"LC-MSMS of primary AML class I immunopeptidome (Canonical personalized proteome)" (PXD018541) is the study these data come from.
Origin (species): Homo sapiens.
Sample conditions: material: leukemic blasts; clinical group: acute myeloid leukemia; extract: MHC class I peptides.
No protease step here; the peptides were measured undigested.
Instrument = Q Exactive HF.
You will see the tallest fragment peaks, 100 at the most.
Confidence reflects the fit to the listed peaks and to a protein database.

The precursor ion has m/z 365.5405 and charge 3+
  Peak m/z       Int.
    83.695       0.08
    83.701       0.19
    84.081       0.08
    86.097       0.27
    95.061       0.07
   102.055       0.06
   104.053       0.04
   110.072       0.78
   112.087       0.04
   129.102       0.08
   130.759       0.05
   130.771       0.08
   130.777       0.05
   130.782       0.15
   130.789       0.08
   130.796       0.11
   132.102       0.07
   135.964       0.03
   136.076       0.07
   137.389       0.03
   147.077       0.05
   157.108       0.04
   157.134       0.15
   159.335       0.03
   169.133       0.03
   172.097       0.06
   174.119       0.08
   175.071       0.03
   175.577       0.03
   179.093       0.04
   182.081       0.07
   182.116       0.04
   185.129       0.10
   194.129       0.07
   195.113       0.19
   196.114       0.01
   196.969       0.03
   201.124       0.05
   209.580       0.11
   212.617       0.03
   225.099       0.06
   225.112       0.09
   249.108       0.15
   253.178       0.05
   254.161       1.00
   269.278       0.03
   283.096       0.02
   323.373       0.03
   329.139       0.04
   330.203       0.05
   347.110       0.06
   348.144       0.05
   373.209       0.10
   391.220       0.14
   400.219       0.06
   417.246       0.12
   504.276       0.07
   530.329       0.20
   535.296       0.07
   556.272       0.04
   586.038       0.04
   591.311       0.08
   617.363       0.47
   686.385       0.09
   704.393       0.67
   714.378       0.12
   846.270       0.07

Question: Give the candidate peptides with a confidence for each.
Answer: RPHSSLREL
Confidence: near certain

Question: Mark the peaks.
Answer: imm. L/I = 86.097 | imm. E = 102.055 | imm. H = 110.072 | imm. R-NH3 = 112.087 | y1 = 132.102 | internal SS-CO = 147.077 | internal SS = 175.071 | b3^2+ = 196.114 | internal SL = 201.124 | internal HS = 225.099 | b2 = 254.161 | b3-H2O = 373.209 | b3 = 391.220 | y3-NH3 = 400.219 | y3 = 417.246 | y4 = 530.329 | y5 = 617.363 | y6-H2O = 686.385 | y6 = 704.393

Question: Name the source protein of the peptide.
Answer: Tyrosine-protein kinase JAK3 (JAK3, P52333), residues 445 to 453.